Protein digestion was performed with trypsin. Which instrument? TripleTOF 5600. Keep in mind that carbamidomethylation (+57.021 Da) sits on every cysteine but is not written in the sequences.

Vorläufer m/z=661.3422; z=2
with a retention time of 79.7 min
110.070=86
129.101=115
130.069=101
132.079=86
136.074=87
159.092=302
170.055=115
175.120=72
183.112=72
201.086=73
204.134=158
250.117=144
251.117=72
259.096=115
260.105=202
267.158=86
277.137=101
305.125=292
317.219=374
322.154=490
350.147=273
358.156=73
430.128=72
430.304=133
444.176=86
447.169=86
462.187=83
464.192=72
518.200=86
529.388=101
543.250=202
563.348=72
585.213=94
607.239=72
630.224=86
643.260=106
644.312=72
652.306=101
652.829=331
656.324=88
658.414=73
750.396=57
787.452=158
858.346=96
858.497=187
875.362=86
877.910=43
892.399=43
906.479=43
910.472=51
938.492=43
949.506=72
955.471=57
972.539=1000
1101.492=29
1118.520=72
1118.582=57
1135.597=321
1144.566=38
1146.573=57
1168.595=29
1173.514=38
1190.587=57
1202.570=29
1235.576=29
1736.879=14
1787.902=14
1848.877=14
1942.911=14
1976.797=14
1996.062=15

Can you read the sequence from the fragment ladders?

Precursor: m/z 661.3422; charge: 2+; neutral mass: 1320.670 Da.

y-ion ladder, read starting at the C-terminus, from H2O plus a proton (19.018):
y2 204.134: +185.116 = perhaps G + K (order unknown)
y3 317.219: +113.085 = L/I
y4 430.304: +113.085 = L/I
y6 658.414: +228.110 = perhaps D + L/I, or E + V, or M + P (order unknown)
y7 787.452: +129.038 = E
y8 858.497: +71.045 = A
y9 972.539: +114.042 = N
y10 1135.597: +163.058 = Y
Beyond the last y ion, up to the whole peptide (MH+): 186.08 = W

Stepping through the b ions from the N-terminus, beginning from a proton (1.007):
b2 350.147: +349.140 = perhaps W + Y (order unknown)
b3 464.192: +114.045 = N
b? 892.399: +428.207 = residues left unassigned

These steps get as far as WYNAE[228.110 Da]LL[185.116 Da], leaving the gaps open. L is written for L/I.

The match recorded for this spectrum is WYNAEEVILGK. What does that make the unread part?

228.110: EV, 228.111 by calculation
185.116: GK, 185.116 by calculation
Calculated mass 1320.671 Da; observed 1320.670 Da.

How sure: 0.99
Explained peaks:
972.539  y9
322.154  a2
317.219  y3
652.829  prec-NH3++
1135.597  y10
159.092  imm(W)
350.147  b2
858.497  y8
787.452  y7
204.134  y2
430.304  y4
129.101  y1-H2O
136.074  imm(Y)
444.176  int NAEE
447.169  b3-NH3
518.200  b4-NH3
875.362  b7-NH3
201.086  int AE
658.414  y6
464.192  b3
1118.582  y10-NH3
892.399  b7